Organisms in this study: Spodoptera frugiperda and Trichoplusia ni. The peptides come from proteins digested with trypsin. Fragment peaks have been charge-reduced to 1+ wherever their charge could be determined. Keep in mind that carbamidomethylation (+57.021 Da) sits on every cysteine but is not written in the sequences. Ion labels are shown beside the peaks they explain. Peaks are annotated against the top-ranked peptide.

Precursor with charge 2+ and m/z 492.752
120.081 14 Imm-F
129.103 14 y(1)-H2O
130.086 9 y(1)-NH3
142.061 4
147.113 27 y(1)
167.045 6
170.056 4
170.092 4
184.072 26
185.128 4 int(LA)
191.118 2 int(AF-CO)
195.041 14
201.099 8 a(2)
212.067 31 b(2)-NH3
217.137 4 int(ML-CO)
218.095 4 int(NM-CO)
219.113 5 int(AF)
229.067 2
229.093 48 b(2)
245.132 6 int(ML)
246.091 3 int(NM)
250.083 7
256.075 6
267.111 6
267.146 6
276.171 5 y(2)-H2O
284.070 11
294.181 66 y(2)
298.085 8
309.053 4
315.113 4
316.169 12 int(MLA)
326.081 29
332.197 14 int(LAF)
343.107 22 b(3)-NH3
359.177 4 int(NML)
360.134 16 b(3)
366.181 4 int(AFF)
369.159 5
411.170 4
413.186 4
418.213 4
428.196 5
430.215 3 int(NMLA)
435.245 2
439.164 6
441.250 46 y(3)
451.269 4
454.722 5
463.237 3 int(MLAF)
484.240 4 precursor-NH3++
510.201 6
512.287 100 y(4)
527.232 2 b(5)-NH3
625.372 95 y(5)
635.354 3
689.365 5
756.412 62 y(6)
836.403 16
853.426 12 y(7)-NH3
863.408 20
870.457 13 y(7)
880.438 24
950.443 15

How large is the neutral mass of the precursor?
Neutral mass = 2 × (m/z − 1.00728) = 983.489 Da.

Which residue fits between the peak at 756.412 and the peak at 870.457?
The separation is 114.045, consistent with asparagine (N) at residue mass 114.043.

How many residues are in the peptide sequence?
Its length is 8 residues.

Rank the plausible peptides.
NNMLAFFK, 0.99

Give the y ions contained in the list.
y1, y2, y3, y4, y5, y6 and y7.

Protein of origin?
uS12 prolyl 3-hydroxylase (LOC113500247, A0A7E5W7Z7, Trichoplusia ni), residues 329 to 336.

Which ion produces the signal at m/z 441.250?
Ion: y(3). m/z: 441.250. Corresponds to the last 3 residues (FFK), charge 1+.

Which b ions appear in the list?
b2 and b3.